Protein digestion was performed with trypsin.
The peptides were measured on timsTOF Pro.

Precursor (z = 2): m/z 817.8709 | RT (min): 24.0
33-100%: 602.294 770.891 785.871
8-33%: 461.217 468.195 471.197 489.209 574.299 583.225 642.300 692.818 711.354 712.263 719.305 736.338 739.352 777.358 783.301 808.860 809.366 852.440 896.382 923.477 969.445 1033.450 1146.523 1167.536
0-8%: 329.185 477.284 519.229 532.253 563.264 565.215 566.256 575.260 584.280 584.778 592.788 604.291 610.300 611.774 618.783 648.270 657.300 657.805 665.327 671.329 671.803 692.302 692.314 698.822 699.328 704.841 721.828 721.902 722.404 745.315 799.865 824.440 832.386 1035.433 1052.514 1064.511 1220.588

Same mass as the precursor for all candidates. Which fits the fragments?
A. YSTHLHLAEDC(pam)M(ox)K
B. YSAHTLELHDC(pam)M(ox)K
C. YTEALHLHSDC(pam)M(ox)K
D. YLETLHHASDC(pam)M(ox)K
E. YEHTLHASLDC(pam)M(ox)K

Selected: A, YSTHLHLAEDC(pam)M(ox)K.

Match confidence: 99%
Peaks accounted for: a4 461.217; y3 468.195; b4-H2O 471.197; b4 489.209; y4-H2O 565.215; a5 574.299; b10-H2O++ 575.260; y4 583.225; b10++ 584.280; b10++ isotope 584.778; b5 602.294; y10-CH4SO++ 610.300; y10++ 642.300; y5-CH4SO 648.270; y11++ 692.818; a6 711.354; y5 712.263; y6-CH4SO 719.305; y12++ 736.338; b6 739.352; y6 783.301; precursor-CH4SO++ 785.871; precursor-H2O++ 808.860; precursor-NH3++ 809.366; a7 824.440; y7-CH4SO 832.386; b7 852.440; y7 896.382; b8 923.477; y8-CH4SO 969.445; y8 1033.450; b9 1052.514; y9 1146.523; b10 1167.536